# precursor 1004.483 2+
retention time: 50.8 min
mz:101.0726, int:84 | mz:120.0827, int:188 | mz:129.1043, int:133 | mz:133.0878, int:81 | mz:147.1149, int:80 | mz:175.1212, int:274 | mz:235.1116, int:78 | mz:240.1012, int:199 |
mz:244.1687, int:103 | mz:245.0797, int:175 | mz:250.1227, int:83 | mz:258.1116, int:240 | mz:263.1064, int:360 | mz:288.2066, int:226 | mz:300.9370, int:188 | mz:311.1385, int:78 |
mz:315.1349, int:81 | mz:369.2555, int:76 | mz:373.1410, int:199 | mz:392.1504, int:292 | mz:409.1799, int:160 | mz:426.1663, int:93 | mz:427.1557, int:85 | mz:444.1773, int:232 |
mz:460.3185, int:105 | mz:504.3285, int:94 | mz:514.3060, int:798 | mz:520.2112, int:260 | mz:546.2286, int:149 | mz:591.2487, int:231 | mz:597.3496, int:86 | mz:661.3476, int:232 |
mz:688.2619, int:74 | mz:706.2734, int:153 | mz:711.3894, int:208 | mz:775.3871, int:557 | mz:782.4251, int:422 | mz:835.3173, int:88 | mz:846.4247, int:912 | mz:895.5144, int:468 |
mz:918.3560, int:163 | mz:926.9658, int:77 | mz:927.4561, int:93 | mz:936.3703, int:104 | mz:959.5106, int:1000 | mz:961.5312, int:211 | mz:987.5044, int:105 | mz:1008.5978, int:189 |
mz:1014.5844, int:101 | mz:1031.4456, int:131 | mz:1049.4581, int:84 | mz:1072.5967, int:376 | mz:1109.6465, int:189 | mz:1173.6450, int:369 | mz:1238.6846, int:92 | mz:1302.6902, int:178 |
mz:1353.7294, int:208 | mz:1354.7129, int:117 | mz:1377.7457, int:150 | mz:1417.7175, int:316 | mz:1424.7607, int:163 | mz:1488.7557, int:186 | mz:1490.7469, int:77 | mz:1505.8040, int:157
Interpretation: FDEQADETILANM[+15.9949]PELR (prob. 99%)
Modified residues: oxidation on M13 | Monoisotopic mass: 2006.9255 Da | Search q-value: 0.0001 | Order not fixed by the main ion series: F1-D2, P14-E15
Peak annotations:
imm Q	101.07
imm F	120.08
y1	175.12
a2	235.11
int(EQ-H2O)	240.10
int(DE)	245.08
int(EQ)	258.11
b2	263.11
y2	288.21
int(QAD)	315.13
int(DEQ)	373.14
b3	392.15
int(DEQA)	444.18
y4	514.31
b4	520.21
b5	591.25
y5	661.35
b6-H2O	688.26
b6	706.27
y6-CH4SO	711.39
y6	775.39
y7-CH4SO	782.43
b7	835.32
y7	846.42
y8-CH4SO	895.51
b8-H2O	918.36
b8	936.37
y8	959.51
y9-CH4SO	1008.60
b9-H2O	1031.45
b9	1049.46
y9	1072.60
y10-CH4SO	1109.65
y10	1173.65
y11-CH4SO	1238.68
y11	1302.69
y12	1417.72
y13-CH4SO	1424.76
y13	1488.76

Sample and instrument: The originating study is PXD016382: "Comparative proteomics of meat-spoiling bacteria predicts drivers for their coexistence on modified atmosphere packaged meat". Experimental condition: material: bacterial cells; medium: meat simulation medium; time: exponential growth phase. Digested with trypsin. Instrument used: Q Exactive HF-X. Fragmentation used: HCD.